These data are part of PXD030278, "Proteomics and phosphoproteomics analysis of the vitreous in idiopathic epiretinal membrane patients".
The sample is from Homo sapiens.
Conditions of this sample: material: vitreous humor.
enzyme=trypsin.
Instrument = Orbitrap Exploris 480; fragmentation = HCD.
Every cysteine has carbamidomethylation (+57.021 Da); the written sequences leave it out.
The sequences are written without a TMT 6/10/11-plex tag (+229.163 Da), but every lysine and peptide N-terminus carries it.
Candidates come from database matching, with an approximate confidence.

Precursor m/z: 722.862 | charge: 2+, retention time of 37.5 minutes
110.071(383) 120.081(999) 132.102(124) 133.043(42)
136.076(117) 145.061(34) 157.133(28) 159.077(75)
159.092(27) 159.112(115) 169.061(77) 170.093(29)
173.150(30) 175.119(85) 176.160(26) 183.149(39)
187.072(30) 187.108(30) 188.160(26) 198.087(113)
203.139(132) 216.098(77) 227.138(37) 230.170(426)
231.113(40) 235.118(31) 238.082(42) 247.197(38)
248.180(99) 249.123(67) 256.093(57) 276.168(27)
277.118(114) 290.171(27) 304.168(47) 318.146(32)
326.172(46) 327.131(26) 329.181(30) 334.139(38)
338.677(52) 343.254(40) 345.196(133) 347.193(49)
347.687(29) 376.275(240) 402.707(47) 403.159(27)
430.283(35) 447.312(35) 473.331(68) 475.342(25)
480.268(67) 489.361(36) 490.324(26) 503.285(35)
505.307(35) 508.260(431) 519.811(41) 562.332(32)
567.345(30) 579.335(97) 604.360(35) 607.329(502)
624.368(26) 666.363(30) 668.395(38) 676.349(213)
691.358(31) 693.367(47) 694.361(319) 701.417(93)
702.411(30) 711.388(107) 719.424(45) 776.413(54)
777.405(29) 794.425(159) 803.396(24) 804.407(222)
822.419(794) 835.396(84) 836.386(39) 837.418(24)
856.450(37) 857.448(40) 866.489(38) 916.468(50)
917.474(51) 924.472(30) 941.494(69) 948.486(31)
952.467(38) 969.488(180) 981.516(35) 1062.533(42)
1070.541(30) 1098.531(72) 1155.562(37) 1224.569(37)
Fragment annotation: 132.10 (y1), 203.14 (y2), 290.17 (y3), 347.19 (y4), 345.20 (b1), 508.26 (b2), 607.33 (b3), 694.36 (b4), 822.42 (b5), 969.49 (b6), 1098.53 (b7), 1155.56 (b8), 329.18 (y4-H2O), 676.35 (b4-H2O), 804.41 (b5-H2O), 952.47 (b6-NH3), 1224.57 (b9-H2O), 480.27 (a2), 579.34 (a3), 666.36 (a4), 794.43 (a5), 941.49 (a6), 1070.54 (a7), 145.06 (GS internal), 159.08 (SA internal), 159.11 (VS-CO internal), 169.06 (EG-H2O internal), 187.07 (EG internal), 187.11 (VS internal), 198.09 (SQ-H2O internal), 216.10 (SQ internal), 249.12 (FE-CO internal), 277.12 (FE internal), 334.14 (FEG internal), 120.08 (imm. F), 136.08 (imm. Y), 230.17 (whole tag)
Ranked matches:
#1 DYVSQFEGSAL - 99%
PTMs: only the fixed ones
Matched intensity: 66%
Bond coverage: 10 of 10
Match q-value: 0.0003
Species: Homo sapiens
Neutral mass: 1443.709 Da
Residues the ladder does not order: none